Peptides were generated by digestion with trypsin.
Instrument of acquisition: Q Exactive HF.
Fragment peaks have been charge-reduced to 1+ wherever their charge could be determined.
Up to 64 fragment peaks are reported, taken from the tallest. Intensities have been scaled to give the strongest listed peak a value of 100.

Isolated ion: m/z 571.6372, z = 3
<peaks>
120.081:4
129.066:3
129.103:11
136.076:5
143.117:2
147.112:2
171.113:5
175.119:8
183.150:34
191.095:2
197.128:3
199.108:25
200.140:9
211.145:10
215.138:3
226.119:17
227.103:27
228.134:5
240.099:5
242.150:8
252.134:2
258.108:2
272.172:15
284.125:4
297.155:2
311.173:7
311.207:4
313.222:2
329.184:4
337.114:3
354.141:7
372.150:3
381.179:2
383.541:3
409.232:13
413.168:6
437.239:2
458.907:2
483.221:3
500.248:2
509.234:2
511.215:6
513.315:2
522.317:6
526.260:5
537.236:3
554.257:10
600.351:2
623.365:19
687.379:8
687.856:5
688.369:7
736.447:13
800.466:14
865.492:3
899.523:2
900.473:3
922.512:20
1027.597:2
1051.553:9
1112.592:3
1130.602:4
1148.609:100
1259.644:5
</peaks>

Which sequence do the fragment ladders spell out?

With m/z 571.6372 and charge 3+, the precursor has a neutral mass of 1711.890 Da.

Starting from water plus a proton (19.018), the y series reads from the C-terminus:
y1 175.119: +156.101 = R
y2 272.172: +97.053 = P
y3 409.232: +137.060 = H
y4 522.317: +113.085 = L/I
y5 623.365: +101.048 = T
y6 736.447: +113.082 = L/I
y7 865.492: +129.045 = E
y8 922.512: +57.020 = G
y9 1051.553: +129.041 = E
y10 1148.609: +97.056 = P
Going from the last y ion to the whole peptide (MH+): 564.29 = residues not identified by this step

b series read N-terminus first; origin at a proton (1.007):
b? 129.066: +128.059 = a gap that fits Q, or A + G (order open)
b? 226.119: +97.053 = P

Between the cleavages of b 226.119 and y 1148.609, by the precursor mass: 339.18 = residues not identified by this step

Result: <gap 128.059>P<gap 339.18>PEGELTLHPR, incomplete where a mass is shown. L stands for leucine or isoleucine, which have the same mass.

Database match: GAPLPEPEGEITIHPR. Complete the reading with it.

128.059: GA, 128.059 by calculation
339.18: LPE, 339.179 by calculation
Its calculated mass is 1711.889 Da, and the precursor gives 1711.890.

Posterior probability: 0.99
Fragment annotation: 175.119: y1+; 272.172: y2+; 409.232: y3+; 522.317: y4+; 623.365: y5+; 736.447: y6+; 865.492: y7+; 922.512: y8+; 1051.553: y9+; 1148.609: y10+; 687.856: y12++; 129.066: b2+; 226.119: b3+; 1130.602: y10-H2O+; 1259.644: y11-H2O+; 183.150: int PL-CO; 197.128: int IT-H2O; 199.108: int PE-CO; 211.145: int PL; 215.138: int IT; 227.103: int PE; 284.125: int PEG; 413.168: int EPEG; 437.239: int PLPE